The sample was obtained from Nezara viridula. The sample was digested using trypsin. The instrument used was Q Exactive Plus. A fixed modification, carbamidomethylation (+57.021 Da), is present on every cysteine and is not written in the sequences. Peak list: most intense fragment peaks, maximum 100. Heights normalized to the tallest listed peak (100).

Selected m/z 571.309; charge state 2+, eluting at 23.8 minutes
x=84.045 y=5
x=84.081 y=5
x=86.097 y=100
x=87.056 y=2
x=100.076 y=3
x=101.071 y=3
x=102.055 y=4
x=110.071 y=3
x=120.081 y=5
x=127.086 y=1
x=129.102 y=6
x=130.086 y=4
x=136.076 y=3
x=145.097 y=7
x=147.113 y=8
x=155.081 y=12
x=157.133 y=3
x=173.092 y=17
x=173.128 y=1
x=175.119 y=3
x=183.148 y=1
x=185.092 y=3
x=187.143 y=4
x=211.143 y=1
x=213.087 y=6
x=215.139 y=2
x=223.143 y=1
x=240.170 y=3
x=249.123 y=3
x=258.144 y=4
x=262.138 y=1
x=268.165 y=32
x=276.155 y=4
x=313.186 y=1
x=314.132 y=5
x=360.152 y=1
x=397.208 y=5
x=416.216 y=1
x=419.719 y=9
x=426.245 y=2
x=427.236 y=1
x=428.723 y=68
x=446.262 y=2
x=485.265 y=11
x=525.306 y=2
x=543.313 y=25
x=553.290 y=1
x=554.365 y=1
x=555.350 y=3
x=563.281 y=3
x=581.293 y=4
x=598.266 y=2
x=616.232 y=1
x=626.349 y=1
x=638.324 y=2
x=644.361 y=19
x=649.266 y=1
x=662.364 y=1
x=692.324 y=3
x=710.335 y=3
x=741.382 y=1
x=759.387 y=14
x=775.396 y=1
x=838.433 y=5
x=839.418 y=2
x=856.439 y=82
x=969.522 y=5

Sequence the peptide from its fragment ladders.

Neutral precursor mass: 1140.603 Da, from m/z 571.309 at charge 2+.

y ladder from the C-terminus, baseline water + proton = 19.018:
y1 147.113: +128.095 = K
y2 276.155: +129.042 = E
y4 446.262: +170.107 = tentatively A + V, or G + L/I, order unknown
y5 543.313: +97.051 = P
y6 644.361: +101.048 = T
y7 759.387: +115.026 = D
y8 856.439: +97.052 = P
y9 969.522: +113.083 = L/I
Last y ion to MH+: 172.09 = tentatively A + T, order unknown

What the steps support is [gap 172.09]LPDTP[gap 170.107]EK; they leave the rest open. Leu and Ile weigh the same, so both are written L.

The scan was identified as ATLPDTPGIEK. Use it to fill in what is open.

The gap of 172.09 is AT, calculated 172.085.
The gap of 170.107 is GI, calculated 170.106.
Total: 1140.603 Da calculated, 1140.603 Da from the precursor.

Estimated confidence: confident, 99%
Explained peaks: imm(E-H2O) at 84.045, imm(K-NH3) at 84.081, imm(L/I) at 86.097, imm(E) at 102.055, y1-H2O at 129.102, y1-NH3 at 130.086, a2 at 145.097, y1 at 147.113, b2-H2O at 155.081, b2 at 173.092, LP-CO internal at 183.148, PD-CO internal at 185.092, TL-CO internal at 187.143, LP internal at 211.143, PD internal at 213.087, TL internal at 215.139, y2-H2O at 258.144, b3-H2O at 268.165, y2 at 276.155, PDT internal at 314.132, PGIE internal at 397.208, y8-H2O^2 at 419.719, y8^2 at 428.723, y4 at 446.262, y9^2 at 485.265, y5-H2O at 525.306, y5 at 543.313, b6-H2O at 581.293, y6-H2O at 626.349, y6 at 644.361, y7-H2O at 741.382, y7 at 759.387, y8-H2O at 838.433, y8-NH3 at 839.418, y8 at 856.439, y9 at 969.522